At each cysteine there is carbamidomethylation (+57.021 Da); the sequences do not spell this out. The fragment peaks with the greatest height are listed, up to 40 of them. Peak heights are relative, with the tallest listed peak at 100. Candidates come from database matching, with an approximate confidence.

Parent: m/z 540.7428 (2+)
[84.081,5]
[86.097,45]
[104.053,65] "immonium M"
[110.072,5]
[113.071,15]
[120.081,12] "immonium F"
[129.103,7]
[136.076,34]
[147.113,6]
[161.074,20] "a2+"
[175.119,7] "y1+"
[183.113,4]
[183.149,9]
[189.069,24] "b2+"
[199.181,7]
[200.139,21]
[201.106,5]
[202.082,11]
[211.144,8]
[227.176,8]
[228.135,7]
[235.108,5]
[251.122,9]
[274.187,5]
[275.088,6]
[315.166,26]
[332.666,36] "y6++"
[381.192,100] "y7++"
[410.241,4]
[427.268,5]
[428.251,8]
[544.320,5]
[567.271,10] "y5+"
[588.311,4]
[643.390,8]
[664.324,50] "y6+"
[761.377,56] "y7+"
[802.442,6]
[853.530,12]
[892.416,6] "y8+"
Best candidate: GMMPPGFMGR
Conf.: 99%
Also possible: none found
Mods: none
Chemical formula: C46H73N13O11S3
Mass error: -0.4 ppm
Matched intensity: 56%
Bond coverage: 5 of 9
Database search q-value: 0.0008
Protein: Signal recognition particle protein (ffh, A0A6L9JQY5)
Taxon: Photorhabdus laumondii
Order taken from the database: G1-M2, G6-G9

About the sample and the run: The biological source of the sample is Photorhabdus laumondii. Proteolysis: trypsin. These spectra were measured on Q Exactive.